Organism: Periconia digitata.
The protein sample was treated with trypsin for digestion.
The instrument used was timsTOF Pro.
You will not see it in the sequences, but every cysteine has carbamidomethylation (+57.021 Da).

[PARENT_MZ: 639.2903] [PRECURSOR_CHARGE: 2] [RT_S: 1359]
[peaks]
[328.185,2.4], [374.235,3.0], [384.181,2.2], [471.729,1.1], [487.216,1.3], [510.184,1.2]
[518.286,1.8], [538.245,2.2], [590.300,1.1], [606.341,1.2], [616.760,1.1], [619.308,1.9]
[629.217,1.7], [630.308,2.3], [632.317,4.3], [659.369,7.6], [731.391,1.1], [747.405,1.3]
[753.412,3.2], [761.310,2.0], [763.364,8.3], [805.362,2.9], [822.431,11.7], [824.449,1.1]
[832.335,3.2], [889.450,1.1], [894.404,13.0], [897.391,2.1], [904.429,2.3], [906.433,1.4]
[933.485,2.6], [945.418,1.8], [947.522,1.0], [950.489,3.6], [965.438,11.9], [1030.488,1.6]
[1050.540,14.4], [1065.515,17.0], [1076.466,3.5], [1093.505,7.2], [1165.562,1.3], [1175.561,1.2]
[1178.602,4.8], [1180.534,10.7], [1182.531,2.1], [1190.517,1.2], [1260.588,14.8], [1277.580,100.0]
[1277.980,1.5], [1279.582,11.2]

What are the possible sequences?
PSQAMMDAIEGK
Certainty: 99%
Runners-up: nothing close

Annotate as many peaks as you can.
384.181 b4; 538.245 y10-H2O++; 632.317 y6; 761.310 b7; 763.364 y7; 832.335 b8; 894.404 y8; 945.418 b9; 965.438 y9; 1076.466 y10-NH3; 1093.505 y10; 1180.534 y11; 1277.580 precursor